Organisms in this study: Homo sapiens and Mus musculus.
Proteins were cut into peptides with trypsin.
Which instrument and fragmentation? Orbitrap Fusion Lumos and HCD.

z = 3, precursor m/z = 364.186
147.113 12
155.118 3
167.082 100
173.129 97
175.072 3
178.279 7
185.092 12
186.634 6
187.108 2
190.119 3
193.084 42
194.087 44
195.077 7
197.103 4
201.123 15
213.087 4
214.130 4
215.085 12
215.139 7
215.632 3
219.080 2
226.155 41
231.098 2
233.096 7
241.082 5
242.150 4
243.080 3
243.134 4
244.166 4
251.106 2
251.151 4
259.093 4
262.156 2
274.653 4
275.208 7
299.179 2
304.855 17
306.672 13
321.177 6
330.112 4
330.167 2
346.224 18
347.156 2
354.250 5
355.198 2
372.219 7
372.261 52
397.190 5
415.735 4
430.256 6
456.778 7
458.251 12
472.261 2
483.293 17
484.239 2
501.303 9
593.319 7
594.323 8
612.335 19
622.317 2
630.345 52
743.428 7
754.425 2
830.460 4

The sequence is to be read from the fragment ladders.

The precursor ion (m/z 364.186, charge 3+) has a neutral mass of 1089.536 Da.

In the y series, reading runs from the C-terminus and begins at water plus a proton (19.018):
y1 147.113: +128.095 = K
y2 275.208: +128.095 = K
y3 372.261: +97.053 = P
y4 501.303: +129.042 = E
y5 630.345: +129.042 = E
y6 743.428: +113.083 = L/I
y7 830.460: +87.032 = S
Delta mass, final y ion to intact peptide (MH+): 260.08 = a gap that could be E + M

Together the steps give [260.08 Da]SLEEPKK, with each open stretch written as its mass. Read L as L or I.

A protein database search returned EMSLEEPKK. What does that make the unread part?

EM weighs 260.083, for the gap of 260.08.
Calculated mass 1089.538 Da; observed 1089.536 Da.

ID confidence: 0.99
Annotated peaks: 147.113: y1 | 186.634: y3^2 | 233.096: a2 | 242.150: y4-H2O^2 | 243.080: b2-H2O | 275.208: y2 | 306.672: y5-H2O^2 | 330.112: b3-H2O | 330.167: int. SLE | 354.250: y3-H2O | 355.198: int. EPK | 372.219: y6^2 | 372.261: y3 | 415.735: y7^2 | 483.293: y4-H2O | 484.239: int. EEPK | 501.303: y4 | 612.335: y5-H2O | 630.345: y5 | 743.428: y6 | 830.460: y7